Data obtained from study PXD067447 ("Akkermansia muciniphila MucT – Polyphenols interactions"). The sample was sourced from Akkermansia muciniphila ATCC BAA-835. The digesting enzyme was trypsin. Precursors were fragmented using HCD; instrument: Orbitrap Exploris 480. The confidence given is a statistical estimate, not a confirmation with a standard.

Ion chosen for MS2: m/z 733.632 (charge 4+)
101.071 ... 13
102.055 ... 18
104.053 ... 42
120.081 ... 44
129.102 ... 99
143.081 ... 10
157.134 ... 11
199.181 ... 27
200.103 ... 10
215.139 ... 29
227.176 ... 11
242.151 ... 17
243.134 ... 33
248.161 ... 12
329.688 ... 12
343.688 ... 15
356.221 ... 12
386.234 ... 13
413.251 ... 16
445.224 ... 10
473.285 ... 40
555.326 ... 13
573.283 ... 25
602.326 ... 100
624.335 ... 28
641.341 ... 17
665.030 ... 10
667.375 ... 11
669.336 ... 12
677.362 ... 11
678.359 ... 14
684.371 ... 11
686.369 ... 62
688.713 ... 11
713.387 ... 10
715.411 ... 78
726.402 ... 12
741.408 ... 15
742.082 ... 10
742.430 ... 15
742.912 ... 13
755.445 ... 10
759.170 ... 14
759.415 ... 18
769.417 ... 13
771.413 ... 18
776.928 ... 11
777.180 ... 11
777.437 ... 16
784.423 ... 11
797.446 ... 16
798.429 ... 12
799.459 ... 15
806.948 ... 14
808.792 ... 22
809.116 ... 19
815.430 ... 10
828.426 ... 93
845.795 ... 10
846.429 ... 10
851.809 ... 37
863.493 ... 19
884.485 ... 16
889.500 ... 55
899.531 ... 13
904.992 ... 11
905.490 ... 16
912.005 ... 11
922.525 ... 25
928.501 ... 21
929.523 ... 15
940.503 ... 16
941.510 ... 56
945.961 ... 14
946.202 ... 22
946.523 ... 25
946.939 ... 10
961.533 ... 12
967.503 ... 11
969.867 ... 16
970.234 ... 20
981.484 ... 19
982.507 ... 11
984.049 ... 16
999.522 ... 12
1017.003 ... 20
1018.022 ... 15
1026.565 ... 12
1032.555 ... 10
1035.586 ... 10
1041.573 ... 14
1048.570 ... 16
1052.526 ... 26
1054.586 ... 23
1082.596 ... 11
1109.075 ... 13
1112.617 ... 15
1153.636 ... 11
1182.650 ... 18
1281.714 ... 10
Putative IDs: {"LGVRESLEDQTM[Oxidation]NMAKAAAALIEANIR": "low, 50%", "LGVRESLEDQTMNM[Oxidation]AKAAAALIEANIR": "low, 40%"}
These differ only in where the modification sits.
From protein: L-fucose isomerase (fucI, B2UN39); Protein positions: 19-45; Organism: Akkermansia muciniphila; Precursor neutral mass: 2930.499 Da
Identified fragments (top candidate):
* 473.285 = y4
* 602.326 = y5
* 715.411 = y6
* 899.531 = y8
* 555.326 = b5
* 755.445 = b7
* 884.485 = b8
* 999.522 = b9
* 945.961 = b17^2
* 981.484 = b18^2
* 1017.003 = b19^2
* 1052.526 = b20^2
* 1109.075 = b21^2
* 713.387 = y14-NH3^2
* 624.335 = b6-H2O
* 982.507 = b9-NH3
* 356.221 = int LIE
* 445.224 = int NMAK
* 101.071 = Imm-Q
* 102.055 = Imm-E
* 104.053 = Imm-M